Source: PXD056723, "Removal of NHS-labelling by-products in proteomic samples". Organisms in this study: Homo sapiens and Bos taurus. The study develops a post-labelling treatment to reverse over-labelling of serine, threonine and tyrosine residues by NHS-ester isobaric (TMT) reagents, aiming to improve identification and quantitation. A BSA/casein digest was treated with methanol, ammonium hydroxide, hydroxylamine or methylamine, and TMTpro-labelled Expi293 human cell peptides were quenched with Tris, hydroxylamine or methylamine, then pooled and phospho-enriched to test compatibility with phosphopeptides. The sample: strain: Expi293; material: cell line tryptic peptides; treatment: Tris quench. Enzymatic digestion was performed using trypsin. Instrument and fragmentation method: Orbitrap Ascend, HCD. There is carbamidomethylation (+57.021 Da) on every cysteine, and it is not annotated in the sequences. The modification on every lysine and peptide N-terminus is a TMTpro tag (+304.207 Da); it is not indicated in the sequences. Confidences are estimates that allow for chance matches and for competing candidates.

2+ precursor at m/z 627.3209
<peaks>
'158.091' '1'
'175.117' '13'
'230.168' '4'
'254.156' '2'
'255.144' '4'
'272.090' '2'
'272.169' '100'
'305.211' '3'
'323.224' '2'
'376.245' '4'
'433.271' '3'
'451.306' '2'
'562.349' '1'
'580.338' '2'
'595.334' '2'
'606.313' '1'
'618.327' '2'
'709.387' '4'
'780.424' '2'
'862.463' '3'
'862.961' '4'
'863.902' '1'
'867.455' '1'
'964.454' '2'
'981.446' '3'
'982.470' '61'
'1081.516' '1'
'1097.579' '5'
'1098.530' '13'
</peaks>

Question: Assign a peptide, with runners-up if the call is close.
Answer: AGFEASDPR
How sure: 99%

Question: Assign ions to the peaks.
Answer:
ion	m/z
y2	272.169
b7	982.470
y1	175.117
y2-NH3	255.144
b4	709.387
b1	376.245
cleaved tag	305.211
b2	433.271
b3	580.338
precursor-H2O++	618.327
b7-H2O	964.454
b5	780.424
y1-NH3	158.091
b6	867.455

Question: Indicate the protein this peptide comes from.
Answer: Transcription initiation factor TFIID subunit 10 (TAF10, Q12962, Homo sapiens), residues 142 to 150 (not unique: other genes encoding it, 1).

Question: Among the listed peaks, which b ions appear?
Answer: b1, b2, b3, b4, b5, b6 and b7.